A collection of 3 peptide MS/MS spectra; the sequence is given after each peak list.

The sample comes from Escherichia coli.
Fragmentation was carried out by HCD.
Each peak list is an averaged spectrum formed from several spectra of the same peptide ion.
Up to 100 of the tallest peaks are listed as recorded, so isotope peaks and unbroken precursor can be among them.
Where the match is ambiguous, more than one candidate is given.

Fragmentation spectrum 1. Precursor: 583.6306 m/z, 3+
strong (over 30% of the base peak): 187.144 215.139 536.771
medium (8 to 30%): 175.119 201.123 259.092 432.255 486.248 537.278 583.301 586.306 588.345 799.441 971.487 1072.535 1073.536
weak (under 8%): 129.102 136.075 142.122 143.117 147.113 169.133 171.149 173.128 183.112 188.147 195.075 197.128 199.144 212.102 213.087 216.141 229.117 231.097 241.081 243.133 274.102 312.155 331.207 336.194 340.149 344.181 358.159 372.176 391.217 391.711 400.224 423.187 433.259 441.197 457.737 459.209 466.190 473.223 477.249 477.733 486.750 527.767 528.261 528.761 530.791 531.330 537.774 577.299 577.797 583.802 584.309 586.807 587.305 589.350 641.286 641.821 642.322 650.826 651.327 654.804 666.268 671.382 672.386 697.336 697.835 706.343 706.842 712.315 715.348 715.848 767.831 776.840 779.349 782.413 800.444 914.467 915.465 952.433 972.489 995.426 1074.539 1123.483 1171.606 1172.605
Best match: TLEEVTGDQR(diox)GVTGVR [firm, 99%]
Marked peaks: 187.14 a2 | 215.14 b2 | 432.26 y4 | 588.35 y6 | 175.12 y1 | 188.15 a2 isotope | 344.18 b3 | 331.21 y3 | 358.16 int(EEV) | 340.15 int(EEV-H2O) | 473.22 b4 | 274.10 int(TGD) | 433.26 y4 isotope | 589.35 y6 isotope | 216.14 b2 isotope | 197.13 b2-H2O | 372.18 int(LEE) | 459.21 int(EEVT)

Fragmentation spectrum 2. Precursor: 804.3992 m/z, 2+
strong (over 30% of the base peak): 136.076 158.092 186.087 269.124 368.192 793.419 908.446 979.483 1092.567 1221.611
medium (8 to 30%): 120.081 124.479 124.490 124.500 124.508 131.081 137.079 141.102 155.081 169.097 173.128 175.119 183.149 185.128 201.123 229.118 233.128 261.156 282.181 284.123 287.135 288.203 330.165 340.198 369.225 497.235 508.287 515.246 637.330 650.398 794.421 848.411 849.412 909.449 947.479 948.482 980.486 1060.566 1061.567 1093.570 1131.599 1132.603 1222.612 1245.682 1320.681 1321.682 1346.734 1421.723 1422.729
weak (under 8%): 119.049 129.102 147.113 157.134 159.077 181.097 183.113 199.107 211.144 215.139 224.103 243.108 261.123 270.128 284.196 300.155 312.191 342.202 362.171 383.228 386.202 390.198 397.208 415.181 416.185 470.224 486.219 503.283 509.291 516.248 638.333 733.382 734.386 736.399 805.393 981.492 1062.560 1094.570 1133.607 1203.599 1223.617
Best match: (cm)-GATVELADGVEGYLR [firm, 99%]
Marked peaks: 136.08 immonium Y | 979.48 y9 | 158.09 y1-NH3 | 793.42 y7 | 1221.61 y11 | 1092.57 y10 | 908.45 y8 | 980.49 y9 isotope | 1222.61 y11 isotope | 175.12 y1 | 508.29 y4 | 1093.57 y10 isotope | 794.42 y7 isotope | 909.45 y8 isotope | 637.33 y5 | 1320.68 y12 | 1421.72 y13 | 330.17 int(TVE) | 288.20 y2 | 1321.68 y12 isotope | 1422.73 y13 isotope | 137.08 immonium Y isotope | 300.16 int(LAD) | 1223.62 y11 2nd isotope | 1203.60 y11-H2O | 159.08 a2 | 981.49 y9 2nd isotope | 638.33 y5 isotope | 509.29 y4 isotope | 736.40 y6 | 1094.57 y10 2nd isotope | 342.20 int(VEL)

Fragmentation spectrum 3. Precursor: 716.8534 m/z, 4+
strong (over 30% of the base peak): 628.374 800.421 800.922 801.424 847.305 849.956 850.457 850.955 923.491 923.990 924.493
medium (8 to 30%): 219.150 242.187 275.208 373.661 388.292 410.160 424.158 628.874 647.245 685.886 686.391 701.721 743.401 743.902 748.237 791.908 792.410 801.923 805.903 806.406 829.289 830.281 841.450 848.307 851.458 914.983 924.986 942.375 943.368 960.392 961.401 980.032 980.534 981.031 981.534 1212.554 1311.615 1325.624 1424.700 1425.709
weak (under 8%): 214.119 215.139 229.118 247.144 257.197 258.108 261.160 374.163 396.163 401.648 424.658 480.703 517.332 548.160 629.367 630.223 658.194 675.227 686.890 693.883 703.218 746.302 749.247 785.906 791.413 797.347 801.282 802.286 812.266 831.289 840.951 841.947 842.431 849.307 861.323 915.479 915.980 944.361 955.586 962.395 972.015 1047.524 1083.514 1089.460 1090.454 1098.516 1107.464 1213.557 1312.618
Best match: TANGC(cam)EAVCIFVNDDGSRPVLEELKK [good, 90%]
Marked peaks: 849.96 y15(2+) | 800.42 y14(2+) | 850.46 y15(2+) isotope | 800.92 y14(2+) isotope | 923.49 y16(2+) | 923.99 y16(2+) isotope | 850.96 y15(2+) 2nd isotope | 924.49 y16(2+) 2nd isotope | 801.42 y14(2+) 2nd isotope | 628.37 y11(2+) | 743.40 y13(2+) | 685.89 y12(2+) | 980.53 y17(2+) isotope | 980.03 y17(2+) | 628.87 y11(2+) isotope | 743.90 y13(2+) isotope | 275.21 y2 | 686.39 y12(2+) isotope | 219.15 int(FV-CO) | 791.91 y14-NH3(2+) | 841.45 y15-NH3(2+) | 851.46 y15(2+) 3rd isotope | 914.98 y16-NH3(2+) | 792.41 y14-NH3(2+) isotope | 981.03 y17(2+) 2nd isotope | 388.29 y3 | 242.19 int(LK) | 801.92 y14(2+) 3rd isotope | 924.99 y16(2+) 3rd isotope | 981.53 y17(2+) 3rd isotope | 841.95 y15-NH3(2+) isotope | 517.33 y4 | 915.48 y16-NH3(2+) isotope | 686.89 y12(2+) 2nd isotope | 629.37 y11(2+) 2nd isotope | 840.95 y15-H2O(2+) | 915.98 y16-NH3(2+) 2nd isotope | 791.41 y14-H2O(2+) | 955.59 y8 | 214.12 int(VN) | 247.14 int(FV) | 261.16 int(IF) | 257.20 y2-H2O